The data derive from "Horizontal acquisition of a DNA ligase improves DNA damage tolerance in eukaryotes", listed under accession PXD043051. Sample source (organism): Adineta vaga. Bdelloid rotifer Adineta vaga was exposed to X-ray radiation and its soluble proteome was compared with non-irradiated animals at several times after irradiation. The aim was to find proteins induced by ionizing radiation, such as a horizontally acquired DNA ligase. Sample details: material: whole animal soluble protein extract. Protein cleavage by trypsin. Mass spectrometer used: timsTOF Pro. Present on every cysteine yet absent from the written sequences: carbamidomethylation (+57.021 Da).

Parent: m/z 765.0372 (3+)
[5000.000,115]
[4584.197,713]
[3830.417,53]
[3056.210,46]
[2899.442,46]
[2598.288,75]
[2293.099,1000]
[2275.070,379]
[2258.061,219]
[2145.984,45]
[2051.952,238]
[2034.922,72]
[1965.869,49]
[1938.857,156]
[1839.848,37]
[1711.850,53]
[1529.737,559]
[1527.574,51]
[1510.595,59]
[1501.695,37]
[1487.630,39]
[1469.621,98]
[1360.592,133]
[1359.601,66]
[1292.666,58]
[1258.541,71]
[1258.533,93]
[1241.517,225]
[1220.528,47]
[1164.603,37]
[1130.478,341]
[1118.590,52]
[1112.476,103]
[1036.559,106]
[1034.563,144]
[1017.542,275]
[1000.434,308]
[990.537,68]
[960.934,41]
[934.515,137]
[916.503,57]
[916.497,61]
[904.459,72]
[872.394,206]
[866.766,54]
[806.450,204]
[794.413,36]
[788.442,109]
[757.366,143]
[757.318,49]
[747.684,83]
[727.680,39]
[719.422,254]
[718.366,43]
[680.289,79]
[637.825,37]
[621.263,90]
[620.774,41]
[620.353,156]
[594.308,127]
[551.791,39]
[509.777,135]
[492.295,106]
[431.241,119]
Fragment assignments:
431.241 → y3
594.308 → y4
757.366 → y5
872.394 → y6
1130.478 → y8
1258.541 → y9
1359.601 → y10
680.289 → y10++
1487.630 → y11
1938.857 → y15
2051.952 → y16
492.295 → b4
620.353 → b5
719.422 → b6
806.450 → b7
934.515 → b8
1292.666 → b11
1112.476 → y8-H2O
1241.517 → y9-NH3
620.774 → y9-H2O++
621.263 → y9-NH3++
1469.621 → y11-H2O
960.934 → y15-H2O++
2034.922 → y16-NH3
788.442 → b7-H2O
916.497 → b8-H2O
1017.542 → b9-H2O
509.777 → b9-NH3++
637.825 → b11-H2O++
2293.099 → p
ID: IQLHQVSQTQEEDYYFHK
Estimated confidence: 99%
Alternative assignments: nothing close
Molecular formula: C103H149N27O33
Calculated mass: 2292.0811 Da
Share of listed intensity explained: 55%
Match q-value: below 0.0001